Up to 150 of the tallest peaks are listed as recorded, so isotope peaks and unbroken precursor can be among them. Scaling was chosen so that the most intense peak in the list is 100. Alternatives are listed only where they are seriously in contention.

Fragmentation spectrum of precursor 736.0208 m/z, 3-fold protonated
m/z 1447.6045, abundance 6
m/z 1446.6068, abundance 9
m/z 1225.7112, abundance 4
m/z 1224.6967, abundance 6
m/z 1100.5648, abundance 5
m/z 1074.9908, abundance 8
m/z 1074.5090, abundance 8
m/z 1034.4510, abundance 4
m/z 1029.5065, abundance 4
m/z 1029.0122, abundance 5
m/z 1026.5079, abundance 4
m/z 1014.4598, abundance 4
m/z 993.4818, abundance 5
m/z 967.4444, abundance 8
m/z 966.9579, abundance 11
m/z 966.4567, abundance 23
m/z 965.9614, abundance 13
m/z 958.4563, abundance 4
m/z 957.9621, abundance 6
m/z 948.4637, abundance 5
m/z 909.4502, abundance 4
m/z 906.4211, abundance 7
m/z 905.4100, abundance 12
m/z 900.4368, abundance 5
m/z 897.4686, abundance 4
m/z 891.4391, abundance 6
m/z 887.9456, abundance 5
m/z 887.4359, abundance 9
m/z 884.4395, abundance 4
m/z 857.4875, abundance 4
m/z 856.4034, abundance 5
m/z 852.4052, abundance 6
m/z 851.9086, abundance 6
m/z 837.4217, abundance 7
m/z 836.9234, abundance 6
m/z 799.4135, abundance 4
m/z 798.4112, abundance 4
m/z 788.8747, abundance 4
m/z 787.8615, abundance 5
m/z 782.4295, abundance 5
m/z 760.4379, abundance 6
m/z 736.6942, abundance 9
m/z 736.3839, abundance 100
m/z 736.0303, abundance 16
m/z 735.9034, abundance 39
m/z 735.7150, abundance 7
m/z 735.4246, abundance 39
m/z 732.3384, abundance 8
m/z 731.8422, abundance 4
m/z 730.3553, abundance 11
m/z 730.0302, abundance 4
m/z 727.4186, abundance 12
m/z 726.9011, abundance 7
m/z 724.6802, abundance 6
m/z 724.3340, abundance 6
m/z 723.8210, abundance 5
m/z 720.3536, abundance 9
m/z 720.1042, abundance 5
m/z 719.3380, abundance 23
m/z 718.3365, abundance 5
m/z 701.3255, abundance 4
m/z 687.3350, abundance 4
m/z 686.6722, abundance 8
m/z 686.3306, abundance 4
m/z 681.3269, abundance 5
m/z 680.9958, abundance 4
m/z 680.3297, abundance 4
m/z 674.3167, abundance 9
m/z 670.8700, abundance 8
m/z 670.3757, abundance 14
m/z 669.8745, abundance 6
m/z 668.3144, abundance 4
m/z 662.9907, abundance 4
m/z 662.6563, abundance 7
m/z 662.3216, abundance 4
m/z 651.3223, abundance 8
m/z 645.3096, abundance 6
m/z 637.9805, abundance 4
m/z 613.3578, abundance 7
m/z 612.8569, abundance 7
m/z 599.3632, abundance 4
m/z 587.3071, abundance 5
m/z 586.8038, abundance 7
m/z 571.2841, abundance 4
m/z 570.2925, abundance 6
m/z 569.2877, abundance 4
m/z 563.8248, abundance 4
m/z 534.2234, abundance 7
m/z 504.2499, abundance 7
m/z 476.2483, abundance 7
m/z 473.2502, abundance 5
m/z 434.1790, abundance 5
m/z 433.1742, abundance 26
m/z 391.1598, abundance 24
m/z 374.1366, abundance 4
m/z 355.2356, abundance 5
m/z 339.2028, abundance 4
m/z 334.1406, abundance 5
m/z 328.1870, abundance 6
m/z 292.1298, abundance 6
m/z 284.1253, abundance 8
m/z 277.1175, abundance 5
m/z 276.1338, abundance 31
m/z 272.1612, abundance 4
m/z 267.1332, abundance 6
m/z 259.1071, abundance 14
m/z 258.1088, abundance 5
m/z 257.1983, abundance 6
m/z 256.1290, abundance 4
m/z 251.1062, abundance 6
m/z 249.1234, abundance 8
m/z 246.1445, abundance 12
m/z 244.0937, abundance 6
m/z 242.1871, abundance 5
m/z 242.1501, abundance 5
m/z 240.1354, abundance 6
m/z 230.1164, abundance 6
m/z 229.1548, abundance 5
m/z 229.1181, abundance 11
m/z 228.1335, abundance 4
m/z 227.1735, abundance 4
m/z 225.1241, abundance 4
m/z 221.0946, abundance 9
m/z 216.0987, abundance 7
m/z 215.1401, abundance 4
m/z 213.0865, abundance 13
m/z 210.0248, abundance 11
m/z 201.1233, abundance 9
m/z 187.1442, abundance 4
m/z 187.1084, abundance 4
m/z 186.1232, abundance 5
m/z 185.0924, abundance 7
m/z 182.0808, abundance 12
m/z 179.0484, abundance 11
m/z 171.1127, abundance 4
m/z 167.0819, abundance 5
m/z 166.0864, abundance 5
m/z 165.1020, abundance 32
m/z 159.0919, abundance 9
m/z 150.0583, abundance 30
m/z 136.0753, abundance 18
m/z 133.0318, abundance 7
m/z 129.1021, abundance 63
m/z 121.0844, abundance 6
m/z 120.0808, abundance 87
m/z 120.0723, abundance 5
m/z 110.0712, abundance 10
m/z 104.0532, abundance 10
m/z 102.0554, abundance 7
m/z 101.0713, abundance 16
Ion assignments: Imm-Q at 101.0713; Imm-E at 102.0554; Imm-M at 104.0532; Imm-F at 120.0808; Imm-F iso1 at 121.0844; y1 at 150.0583; Imm-W at 159.0919; y2 at 221.0946; b2-NH3 at 259.1071; b2 at 276.1338; internal-PDA at 284.1253; b3-NH3 at 374.1366; b3 at 391.1598; y4 at 433.1742; y4 iso1 at 434.1790; internal-WGKT at 473.2502; a4 at 476.2483; b4 at 504.2499; y5 at 534.2234; b10++ at 586.8038; b10++ iso1 at 587.3071; b11++ at 651.3223; y6 at 662.3216; y7-H2O at 701.3255; y7 at 719.3380; y13++ at 723.8210; prec-H2O+++ at 730.0302; prec-NH3+++ at 730.3553; b6 at 760.4379; y14++ at 787.8615; b14++ at 836.9234; b14++ iso1 at 837.4217; y15++ at 851.9086; y15++ iso1 at 852.4052; b7 at 857.4875; b15++ at 887.4359; b15++ iso1 at 887.9456; y8 at 905.4100; y8 iso1 at 906.4211; y17++ at 965.9614; y17++ iso1 at 966.4567; y17++ iso2 at 966.9579; b17++ at 993.4818; b18++ at 1029.0122; b18++ iso1 at 1029.5065; y9 at 1034.4510; y13 at 1446.6068; y13 iso1 at 1447.6045
Rank 1: FQDIKKPAEDEWGKTPDAM
Confidence in the match: very strong
Modified residues: none
Precursor mass error: -0.3 ppm
Bond coverage: 14 of 18
Source protein: Ferritin light chain (FTL, P02792)
Location: 79-97
Neutral mass: 2205.041 Da
Residues whose order the peaks leave open: F1-Q2, A8-D10, P16-D17

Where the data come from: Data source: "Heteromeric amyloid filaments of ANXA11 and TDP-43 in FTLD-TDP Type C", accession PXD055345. The specimen is from Homo sapiens. Sample details: material: prefrontal cortex, sarkosyl-insoluble filament extract; clinical group: FTLD-TDP type C; extract: sarkosyl-insoluble, chymotrypsin digest; fraction: 2. Digestion of the proteins employed chymotrypsin. Spectra from Q Exactive Plus, fragmentation method HCD.